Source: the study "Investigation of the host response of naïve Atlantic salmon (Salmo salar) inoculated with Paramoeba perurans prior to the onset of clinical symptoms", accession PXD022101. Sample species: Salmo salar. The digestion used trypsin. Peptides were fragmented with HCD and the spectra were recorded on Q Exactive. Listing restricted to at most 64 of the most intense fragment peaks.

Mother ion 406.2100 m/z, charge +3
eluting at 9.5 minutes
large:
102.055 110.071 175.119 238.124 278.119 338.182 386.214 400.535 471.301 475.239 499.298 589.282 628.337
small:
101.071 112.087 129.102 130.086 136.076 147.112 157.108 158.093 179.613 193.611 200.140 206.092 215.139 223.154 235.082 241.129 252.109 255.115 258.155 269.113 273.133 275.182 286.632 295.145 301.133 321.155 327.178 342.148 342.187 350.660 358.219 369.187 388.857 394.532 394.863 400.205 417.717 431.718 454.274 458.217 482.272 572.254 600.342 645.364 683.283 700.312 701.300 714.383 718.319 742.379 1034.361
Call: RTQLENHYR
Probability: 0.99
Modifications: none
Elemental formula: C51H81N19O16
Mass error: -2.2 ppm
Bonds covered: 7 of 8
Stretches of unproven order: R1-T2
Explained peaks: 386.214 = b(3); 110.071 = H immonium; 338.182 = y(2); 400.535 = p-NH3³⁺; 238.124 = y(3)²⁺; 175.119 = y(1); 102.055 = E immonium; 589.282 = y(4); 499.298 = b(4); 628.337 = b(5); 475.239 = y(3); 471.301 = a(4); 295.145 = y(4)²⁺; 258.155 = b(2); 572.254 = y(4)-NH3; 286.632 = y(4)-NH3²⁺; 193.611 = b(3)²⁺; 742.379 = b(6); 252.109 = int. NH; 600.342 = a(5); 358.219 = a(3); 701.300 = y(5)-NH3; 101.071 = Q immonium; 718.319 = y(5); 369.187 = b(3)-NH3; 136.076 = Y immonium; 112.087 = R-NH3 immonium; 700.312 = y(5)-H2O; 321.155 = y(2)-NH3; 400.205 = p-H2O³⁺; 714.383 = a(6); 458.217 = y(3)-NH3; 482.272 = b(4)-NH3; 158.093 = y(1)-NH3; 241.129 = b(2)-NH3; 157.108 = y(1)-H2O; 350.660 = y(5)-H2O²⁺